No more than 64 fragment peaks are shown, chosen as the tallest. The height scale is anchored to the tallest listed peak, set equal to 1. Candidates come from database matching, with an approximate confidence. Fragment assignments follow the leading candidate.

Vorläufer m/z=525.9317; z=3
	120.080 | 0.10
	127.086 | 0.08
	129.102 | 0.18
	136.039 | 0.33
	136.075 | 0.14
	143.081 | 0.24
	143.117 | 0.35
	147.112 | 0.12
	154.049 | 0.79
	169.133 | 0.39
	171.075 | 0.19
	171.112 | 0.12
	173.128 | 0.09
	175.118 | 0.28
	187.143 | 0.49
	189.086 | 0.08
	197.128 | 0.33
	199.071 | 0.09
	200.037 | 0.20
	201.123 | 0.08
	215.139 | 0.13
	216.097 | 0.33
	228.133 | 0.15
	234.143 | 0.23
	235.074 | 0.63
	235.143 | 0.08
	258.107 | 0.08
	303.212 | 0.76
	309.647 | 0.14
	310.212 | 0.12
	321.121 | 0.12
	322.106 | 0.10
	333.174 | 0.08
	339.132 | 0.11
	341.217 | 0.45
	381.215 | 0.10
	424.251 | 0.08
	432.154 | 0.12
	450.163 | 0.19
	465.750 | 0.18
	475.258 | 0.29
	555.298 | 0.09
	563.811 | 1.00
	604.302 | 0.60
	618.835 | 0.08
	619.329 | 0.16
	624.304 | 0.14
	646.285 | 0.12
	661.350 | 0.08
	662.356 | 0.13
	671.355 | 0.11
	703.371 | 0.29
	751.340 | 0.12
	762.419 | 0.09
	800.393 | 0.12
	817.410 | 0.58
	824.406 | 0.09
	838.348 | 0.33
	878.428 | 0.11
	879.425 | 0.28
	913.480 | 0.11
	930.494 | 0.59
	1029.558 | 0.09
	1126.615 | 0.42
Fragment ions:
| m/z | ion |
|---|---|
| 169.13 | internal PV-CO |
| 171.08 | b(2)-CH4SO |
| 175.12 | y(1) |
| 197.13 | internal PV |
| 216.10 | internal SQ |
| 228.13 | internal LN |
| 235.07 | b(2) |
| 258.11 | b(3)-CH4SO |
| 303.21 | y(2) |
| 310.21 | internal PVL |
| 322.11 | b(3) |
| 424.25 | internal PVLN |
| 432.15 | b(4)-H2O |
| 450.16 | b(4) |
| 465.75 | y(8)^2+ |
| 475.26 | y(4) |
| 555.30 | y(10)-NH3^2+ |
| 563.81 | y(10)^2+ |
| 604.30 | y(5) |
| 618.84 | y(11)-H2O^2+ |
| 619.33 | y(11)-NH3^2+ |
| 646.29 | b(6) |
| 662.36 | y(12)-H2O^2+ |
| 671.36 | y(12)^2+ |
| 703.37 | y(6) |
| 800.39 | y(7)-NH3 |
| 817.41 | y(7) |
| 913.48 | y(8)-NH3 |
| 930.49 | y(8) |
| 1029.56 | y(9) |
| 1126.62 | y(10) |
Possible peptides: {"SM[+15.9949]SQPVLNVEGDKR": "99%"}
Modifications: oxidation on M2; Elemental formula: C64H110N20O24S; Precursor mass error: +0.6 ppm; Share of listed intensity explained: 58%; Species: Caenorhabditis elegans; Measured neutral mass: 1574.773 Da; Order taken from the database: S1-M2, G11-D12

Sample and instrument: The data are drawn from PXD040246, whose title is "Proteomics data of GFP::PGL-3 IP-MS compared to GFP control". Sample origin: Caenorhabditis elegans. Sample conditions: material: embryos; treatment: heat stress (26 °C); extract: GFP-Trap immunoprecipitation. Proteolysis: trypsin. MS instrument: Orbitrap Exploris 480 | fragmentation: HCD.